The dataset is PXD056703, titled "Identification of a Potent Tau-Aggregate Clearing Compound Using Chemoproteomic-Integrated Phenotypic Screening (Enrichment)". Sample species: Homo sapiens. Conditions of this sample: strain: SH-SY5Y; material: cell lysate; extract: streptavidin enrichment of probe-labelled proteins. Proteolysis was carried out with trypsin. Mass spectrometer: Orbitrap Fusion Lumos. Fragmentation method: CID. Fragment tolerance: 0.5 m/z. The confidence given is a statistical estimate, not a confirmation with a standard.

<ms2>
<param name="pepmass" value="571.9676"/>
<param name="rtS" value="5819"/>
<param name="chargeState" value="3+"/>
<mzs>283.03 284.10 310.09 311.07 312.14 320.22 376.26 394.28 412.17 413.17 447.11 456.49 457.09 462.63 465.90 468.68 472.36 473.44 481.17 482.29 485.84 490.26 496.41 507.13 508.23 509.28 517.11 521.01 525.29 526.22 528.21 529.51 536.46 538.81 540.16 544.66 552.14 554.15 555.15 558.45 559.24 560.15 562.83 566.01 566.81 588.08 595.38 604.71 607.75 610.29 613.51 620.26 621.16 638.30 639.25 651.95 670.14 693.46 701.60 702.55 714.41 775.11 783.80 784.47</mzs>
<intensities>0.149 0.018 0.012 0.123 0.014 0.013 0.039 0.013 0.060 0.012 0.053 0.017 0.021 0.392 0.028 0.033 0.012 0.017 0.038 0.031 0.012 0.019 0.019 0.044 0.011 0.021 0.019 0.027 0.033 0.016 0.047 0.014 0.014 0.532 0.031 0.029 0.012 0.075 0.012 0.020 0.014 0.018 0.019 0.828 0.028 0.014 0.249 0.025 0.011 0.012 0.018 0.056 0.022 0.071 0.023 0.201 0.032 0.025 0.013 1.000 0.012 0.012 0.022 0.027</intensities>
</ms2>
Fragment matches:
y1: 376.26
y7^2: 538.81
y8^2: 595.38
y9^2: 651.95
y10^2: 702.55
b2: 311.07
b3: 412.17
b4: 525.29
b5: 638.30
a2: 283.03
precursor-H2O^3: 566.01
b3+i: 413.17
b5+i: 639.25
Best hit: FYTLIPHDFGM[+15.9949]K[+229.1629] (prob. 99%)
Mods: oxidation on M11 and a TMT 6/10/11-plex tag on K12; Monoisotopic mass: 1712.8799 Da; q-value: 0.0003; Protein: Poly [ADP-ribose] polymerase 1 (PARP1, P09874); Location: 736-747; Protein's organism: Homo sapiens; Observed mass: 1712.881 Da; Stretches of unproven order: F1-Y2, P6-M11